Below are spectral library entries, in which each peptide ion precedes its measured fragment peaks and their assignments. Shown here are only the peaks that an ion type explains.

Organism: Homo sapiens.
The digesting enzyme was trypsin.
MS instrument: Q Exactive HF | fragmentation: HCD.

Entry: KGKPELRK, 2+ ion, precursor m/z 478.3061
-----
m_z=70.066 rel=107 ann=imm P
m_z=84.081 rel=976 ann=imm K-NH3
m_z=86.097 rel=58 ann=imm L/I
m_z=101.108 rel=108 ann=a1
m_z=129.102 rel=1000 ann=y1-H2O
m_z=130.086 rel=38 ann=y1-NH3
m_z=147.113 rel=68 ann=y1
m_z=169.098 rel=36 ann=b2-NH3
m_z=186.124 rel=218 ann=b2
m_z=297.193 rel=51 ann=b3-NH3
m_z=314.219 rel=200 ann=b3
m_z=321.702 rel=54 ann=y5++
m_z=385.749 rel=129 ann=y6++
m_z=405.256 rel=67 ann=b7++
m_z=405.747 rel=145 ann=y7-NH3++
m_z=414.259 rel=579 ann=y7++
m_z=416.297 rel=150 ann=y3
m_z=469.302 rel=78 ann=prec-H2O++
m_z=469.795 rel=321 ann=prec-NH3++
m_z=540.316 rel=64 ann=b5
m_z=625.373 rel=37 ann=y5-NH3
m_z=642.393 rel=909 ann=y5
m_z=770.491 rel=63 ann=y6
m_z=827.511 rel=333 ann=y7
-----
Estimated probability: 0.99

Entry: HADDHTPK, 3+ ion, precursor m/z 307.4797
-----
m_z=70.066 rel=421 ann=imm P
m_z=74.061 rel=142 ann=y1++
m_z=84.081 rel=1000 ann=imm K-NH3
m_z=88.040 rel=45 ann=imm D
m_z=101.108 rel=31 ann=imm K
m_z=110.072 rel=883 ann=imm H
m_z=129.102 rel=613 ann=y1-H2O
m_z=130.087 rel=219 ann=y1-NH3
m_z=147.113 rel=302 ann=y1
m_z=209.103 rel=80 ann=b2
m_z=226.155 rel=43 ann=y2-H2O
m_z=241.640 rel=41 ann=y4++
m_z=244.166 rel=135 ann=y2
m_z=288.612 rel=198 ann=b5++
m_z=290.150 rel=29 ann=y5-H2O++
m_z=299.154 rel=89 ann=y5++
m_z=301.475 rel=242 ann=prec-H2O+++
m_z=324.131 rel=68 ann=b3
m_z=330.131 rel=63 ann=b6-H2O++
m_z=339.135 rel=129 ann=b6++
m_z=345.214 rel=65 ann=y3
m_z=378.657 rel=33 ann=b7-H2O++
m_z=387.663 rel=89 ann=b7++
m_z=392.184 rel=51 ann=y7++
m_z=439.158 rel=148 ann=b4
m_z=576.215 rel=29 ann=b5
-----
Estimated probability: 0.99